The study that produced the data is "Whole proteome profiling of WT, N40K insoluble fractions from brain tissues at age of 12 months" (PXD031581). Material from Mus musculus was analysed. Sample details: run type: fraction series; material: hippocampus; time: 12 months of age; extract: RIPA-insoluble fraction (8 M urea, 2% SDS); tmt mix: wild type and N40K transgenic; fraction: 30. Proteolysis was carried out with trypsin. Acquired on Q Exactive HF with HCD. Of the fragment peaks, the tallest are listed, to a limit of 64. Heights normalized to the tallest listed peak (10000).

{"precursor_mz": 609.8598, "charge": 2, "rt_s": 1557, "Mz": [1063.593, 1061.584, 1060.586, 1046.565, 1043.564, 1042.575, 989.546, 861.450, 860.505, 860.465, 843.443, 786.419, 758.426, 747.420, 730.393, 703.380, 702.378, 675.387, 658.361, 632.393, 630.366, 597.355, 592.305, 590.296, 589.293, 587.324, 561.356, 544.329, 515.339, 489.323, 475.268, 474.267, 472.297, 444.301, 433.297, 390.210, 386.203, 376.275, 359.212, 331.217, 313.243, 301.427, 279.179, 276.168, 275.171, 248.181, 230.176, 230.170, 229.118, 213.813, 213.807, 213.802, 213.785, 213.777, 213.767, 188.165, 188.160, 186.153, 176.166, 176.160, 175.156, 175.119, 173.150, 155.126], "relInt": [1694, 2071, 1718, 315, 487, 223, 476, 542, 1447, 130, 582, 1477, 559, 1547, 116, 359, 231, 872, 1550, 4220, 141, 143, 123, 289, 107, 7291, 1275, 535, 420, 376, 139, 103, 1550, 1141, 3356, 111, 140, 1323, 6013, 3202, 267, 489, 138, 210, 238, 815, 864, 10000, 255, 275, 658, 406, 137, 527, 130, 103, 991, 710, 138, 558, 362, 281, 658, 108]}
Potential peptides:
  [TMT6plex]-EIDAQGK[TMT6plex] - confident, 99%
Modifications: a TMT 6/10/11-plex tag on the N-terminus and a TMT 6/10/11-plex tag on K7
Calculated monoisotopic mass: 1217.7021 Da
Share of listed intensity explained: 70%
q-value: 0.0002
Observed mass: 1217.705 Da
Order taken from the database: none
Peak identities: 376.275 y1, 433.297 y2, 561.356 y3, 632.393 y4, 747.420 y5, 860.505 y6, 359.212 b1, 472.297 b2, 587.324 b3, 658.361 b4, 786.419 b5, 843.443 b6, 544.329 y3-NH3, 730.393 y5-NH3, 331.217 a1, 444.301 a2, 630.366 a4, 758.426 a5, 229.118 ID internal, 230.170 intact tag